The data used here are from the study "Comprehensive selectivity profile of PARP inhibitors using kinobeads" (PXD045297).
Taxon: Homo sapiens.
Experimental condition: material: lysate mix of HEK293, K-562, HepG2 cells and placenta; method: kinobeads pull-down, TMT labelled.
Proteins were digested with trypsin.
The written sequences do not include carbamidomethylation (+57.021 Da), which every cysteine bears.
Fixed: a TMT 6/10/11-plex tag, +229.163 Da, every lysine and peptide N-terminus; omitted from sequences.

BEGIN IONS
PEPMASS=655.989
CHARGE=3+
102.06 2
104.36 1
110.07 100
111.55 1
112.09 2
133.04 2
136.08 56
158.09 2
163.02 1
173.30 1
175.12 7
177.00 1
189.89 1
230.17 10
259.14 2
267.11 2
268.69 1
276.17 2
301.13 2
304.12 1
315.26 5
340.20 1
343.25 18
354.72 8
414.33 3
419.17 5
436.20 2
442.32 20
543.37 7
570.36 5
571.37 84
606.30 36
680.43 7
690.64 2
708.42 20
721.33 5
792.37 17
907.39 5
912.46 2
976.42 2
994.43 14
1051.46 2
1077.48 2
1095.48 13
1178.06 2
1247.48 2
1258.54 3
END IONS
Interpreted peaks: y(1) (175.12), y(2) (276.17), y(3) (436.20), y(5) (606.30), y(6) (721.33), y(7) (792.37), y(8) (907.39), y(9) (994.43), y(10) (1095.48), y(11) (1258.54), b(1) (343.25), b(2) (442.32), b(3) (571.37), b(4) (708.42), b(4) 2+ (354.72), y(1)-NH3 (158.09), y(2)-NH3 (259.14), y(3)-NH3 (419.17), y(9)-H2O (976.42), a(1) (315.26), a(2) (414.33), a(3) (543.37), a(4) (680.43), EH internal (267.11), HY internal (301.13), TSD internal (304.12), imm(E) (102.06), imm(H) (110.07), imm(R-NH3) (112.09), imm(C(cam)) (133.04), imm(Y) (136.08), tag ion (230.17)
Top candidate: LVEHYTSDADGLCTR (almost certain)
PTMs: only the fixed ones | Elemental formula: C80[13C]4H133N22[15N]O29S | Theoretical neutral mass: 1964.9465 Da | Intensity explained: 95% | Cleavages seen: 13 of 14 | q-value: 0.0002 | Taxon: Homo sapiens | Neutral mass: 1964.945 Da | Order taken from the database: G11-L12